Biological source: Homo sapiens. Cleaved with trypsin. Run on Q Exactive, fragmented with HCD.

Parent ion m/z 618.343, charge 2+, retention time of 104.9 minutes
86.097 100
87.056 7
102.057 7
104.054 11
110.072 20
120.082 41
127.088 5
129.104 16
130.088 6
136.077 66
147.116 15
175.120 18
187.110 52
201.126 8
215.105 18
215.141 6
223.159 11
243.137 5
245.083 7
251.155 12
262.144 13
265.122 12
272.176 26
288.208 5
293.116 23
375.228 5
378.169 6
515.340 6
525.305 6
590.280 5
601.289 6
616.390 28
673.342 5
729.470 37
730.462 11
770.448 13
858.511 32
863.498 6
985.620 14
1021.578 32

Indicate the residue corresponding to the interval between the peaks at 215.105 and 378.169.
A gap of 163.064 fits tyrosine (Y), residue mass 163.063.

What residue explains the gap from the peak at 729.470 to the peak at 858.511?
Observed 129.041, residue mass 129.043, matched to glutamate (E).

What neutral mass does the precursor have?
1234.671 Da, calculated as (m/z − 1.00728) × 2.

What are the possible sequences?
DVYELTNLLR - confident

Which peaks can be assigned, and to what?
[(86.10, "imm(L/I)"), (136.08, "imm(Y)"), (187.11, "a2"), (729.47, "y6"), (1021.58, "y8"), (858.51, "y7"), (616.39, "y5"), (293.12, "YE internal"), (215.11, "b2"), (175.12, "y1"), (265.12, "YE-CO internal"), (102.06, "imm(E)"), (87.06, "imm(N)"), (215.14, "LT internal"), (378.17, "b3"), (515.34, "y4"), (288.21, "y2"), (243.14, "EL internal")]

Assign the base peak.
m/z: 86.097 | Ion: imm(L/I) | Description: the immonium ion of leucine or isoleucine

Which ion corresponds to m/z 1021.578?
Ion y8 is the peak at m/z 1021.578: the last 8 residues (YELTNLLR), charge 1+.

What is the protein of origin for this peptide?
Mucosa-associated lymphoid tissue lymphoma translocation protein 1 (MALT1, Q9UDY8), residues 365 to 374.

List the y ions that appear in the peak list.
y1, y2, y4, y5, y6, y7 and y8.